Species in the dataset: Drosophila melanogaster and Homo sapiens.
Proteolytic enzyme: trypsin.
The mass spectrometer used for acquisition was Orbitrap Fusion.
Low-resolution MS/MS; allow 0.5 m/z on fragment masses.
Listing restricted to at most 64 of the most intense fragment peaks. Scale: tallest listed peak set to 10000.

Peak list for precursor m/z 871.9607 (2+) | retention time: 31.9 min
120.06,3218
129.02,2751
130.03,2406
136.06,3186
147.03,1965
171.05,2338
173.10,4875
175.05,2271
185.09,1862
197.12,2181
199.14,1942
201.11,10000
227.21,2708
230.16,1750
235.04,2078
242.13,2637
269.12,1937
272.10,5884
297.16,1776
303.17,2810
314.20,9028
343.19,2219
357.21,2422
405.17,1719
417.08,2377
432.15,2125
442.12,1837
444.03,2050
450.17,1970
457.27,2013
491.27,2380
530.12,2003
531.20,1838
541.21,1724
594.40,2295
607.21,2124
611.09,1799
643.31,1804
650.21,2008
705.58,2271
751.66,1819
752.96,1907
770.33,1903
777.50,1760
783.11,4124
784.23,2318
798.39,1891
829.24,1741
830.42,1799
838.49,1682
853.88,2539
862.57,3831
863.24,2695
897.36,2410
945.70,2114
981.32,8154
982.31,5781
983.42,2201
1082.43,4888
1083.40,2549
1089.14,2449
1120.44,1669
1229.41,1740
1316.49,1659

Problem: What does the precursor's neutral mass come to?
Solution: 1741.907 Da. Working: subtract the proton mass 1.00728 from the m/z, then multiply by 2.

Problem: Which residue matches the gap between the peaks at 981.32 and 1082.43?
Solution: The residue matching the gap of 101.11 is threonine (T), residue mass 101.05.

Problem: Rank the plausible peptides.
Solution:
1. SLLLSFTPNYTMVTR [very strong]

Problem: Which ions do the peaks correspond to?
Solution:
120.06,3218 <immonium F>
129.02,2751 <unknown>
130.03,2406 <unknown>
136.06,3186 <immonium Y>
147.03,1965 <unknown>
171.05,2338 <unknown>
173.10,4875 <a(2)>
175.05,2271 <y(1)>
185.09,1862 <unknown>
197.12,2181 <unknown>
199.14,1942 <unknown>
201.11,10000 <b(2)>
227.21,2708 <unknown>
230.16,1750 <unknown>
235.04,2078 <unknown>
242.13,2637 <unknown>
269.12,1937 <unknown>
272.10,5884 <unknown>
297.16,1776 <unknown>
303.17,2810 <unknown>
314.20,9028 <b(3)>
343.19,2219 <unknown>
357.21,2422 <y(3)-H2O>
405.17,1719 <unknown>
417.08,2377 <unknown>
432.15,2125 <unknown>
442.12,1837 <unknown>
444.03,2050 <unknown>
450.17,1970 <unknown>
457.27,2013 <unknown>
491.27,2380 <y(8)++>
530.12,2003 <unknown>
531.20,1838 <unknown>
541.21,1724 <unknown>
594.40,2295 <unknown>
607.21,2124 <y(5)>
611.09,1799 <unknown>
643.31,1804 <b(6)-H2O>
650.21,2008 <unknown>
705.58,2271 <unknown>
751.66,1819 <unknown>
752.96,1907 <unknown>
770.33,1903 <y(6)>
777.50,1760 <unknown>
783.11,4124 <unknown>
784.23,2318 <unknown>
798.39,1891 <unknown>
829.24,1741 <unknown>
830.42,1799 <unknown>
838.49,1682 <unknown>
853.88,2539 <unknown>
862.57,3831 <p-H2O++>
863.24,2695 <unknown>
897.36,2410 <unknown>
945.70,2114 <unknown>
981.32,8154 <y(8)>
982.31,5781 <y(8) iso1>
983.42,2201 <unknown>
1082.43,4888 <y(9)>
1083.40,2549 <y(9) iso1>
1089.14,2449 <unknown>
1120.44,1669 <unknown>
1229.41,1740 <y(10)>
1316.49,1659 <y(11)>

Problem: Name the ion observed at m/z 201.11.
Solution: m/z 201.11 is due to b(2), that is, the first 2 residues (SL), charge 1+.